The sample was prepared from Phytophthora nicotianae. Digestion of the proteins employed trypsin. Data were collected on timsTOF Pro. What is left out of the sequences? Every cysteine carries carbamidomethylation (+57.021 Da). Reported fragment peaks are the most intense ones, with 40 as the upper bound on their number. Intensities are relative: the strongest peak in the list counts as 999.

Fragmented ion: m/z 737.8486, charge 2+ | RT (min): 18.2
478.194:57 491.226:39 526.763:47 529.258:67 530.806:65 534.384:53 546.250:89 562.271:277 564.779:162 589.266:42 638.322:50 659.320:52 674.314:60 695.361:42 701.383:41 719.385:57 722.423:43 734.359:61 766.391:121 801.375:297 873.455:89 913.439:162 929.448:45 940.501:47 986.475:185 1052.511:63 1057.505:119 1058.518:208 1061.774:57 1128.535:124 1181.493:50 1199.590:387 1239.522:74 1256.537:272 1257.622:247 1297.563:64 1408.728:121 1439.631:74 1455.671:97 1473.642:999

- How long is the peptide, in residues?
  The peptide has 19 residues.

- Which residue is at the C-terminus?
  Residue: glutamate (E).

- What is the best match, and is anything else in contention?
  FGSAGAAPAAAGGAAAGAE
Confidence: 0.99

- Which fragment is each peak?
    491.226 b_6
  546.250 y_7
  562.271 b_7
  659.320 b_8
  674.314 y_9
  801.375 b_10
  913.439 y_12
  929.448 b_12
  986.475 b_13
  1057.505 b_14
  1128.535 b_15
  1199.590 b_16

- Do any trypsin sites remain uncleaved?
  None were missed.

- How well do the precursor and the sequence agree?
  The mass error is -1.5 ppm, as the calculated m/z is 737.8497.

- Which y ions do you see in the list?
  y7, y9 and y12.

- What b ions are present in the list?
  b6, b7, b8, b10, b12, b13, b14, b15 and b16.